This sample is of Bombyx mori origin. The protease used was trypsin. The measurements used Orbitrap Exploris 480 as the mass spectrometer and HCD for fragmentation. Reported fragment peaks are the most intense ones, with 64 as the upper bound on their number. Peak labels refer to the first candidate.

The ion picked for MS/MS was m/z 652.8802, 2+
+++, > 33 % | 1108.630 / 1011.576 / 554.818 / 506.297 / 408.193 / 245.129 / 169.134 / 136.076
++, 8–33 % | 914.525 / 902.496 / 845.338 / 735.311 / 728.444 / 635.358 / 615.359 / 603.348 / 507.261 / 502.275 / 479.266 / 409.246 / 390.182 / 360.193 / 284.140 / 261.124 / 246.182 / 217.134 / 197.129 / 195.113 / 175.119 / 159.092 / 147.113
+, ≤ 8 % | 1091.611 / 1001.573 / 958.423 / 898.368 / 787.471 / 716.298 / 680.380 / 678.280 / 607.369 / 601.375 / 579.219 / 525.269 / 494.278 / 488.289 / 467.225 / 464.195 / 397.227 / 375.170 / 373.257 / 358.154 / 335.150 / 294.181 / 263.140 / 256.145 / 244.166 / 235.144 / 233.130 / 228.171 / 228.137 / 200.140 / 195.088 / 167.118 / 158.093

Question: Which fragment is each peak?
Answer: 158.093 is y1-NH3, 159.092 is imm W, 167.118 is internal PP-CO, 169.134 is a2, 175.119 is y1, 195.113 is internal PP, 197.129 is b2, 256.145 is internal PW-CO, 284.140 is internal PW, 294.181 is b3, 397.227 is internal PWL, 494.278 is internal PPWL, 502.275 is y4, 506.297 is y8++, 554.818 is y9++, 603.348 is y10++, 615.359 is y5, 728.444 is y6, 914.525 is y7, 1011.576 is y8, 1091.611 is y9-NH3, 1108.630 is y9

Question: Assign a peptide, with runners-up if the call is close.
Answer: VPPPWLIAQQR, probability 99%

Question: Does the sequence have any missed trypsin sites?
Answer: No, none.

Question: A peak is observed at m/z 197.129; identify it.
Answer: The peak at m/z 197.129 belongs to b2, i.e. the first 2 residues (VP), charge 1+.

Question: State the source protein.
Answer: PSP proline-rich domain-containing protein (A0A8R1WFC0), residues 656 to 666.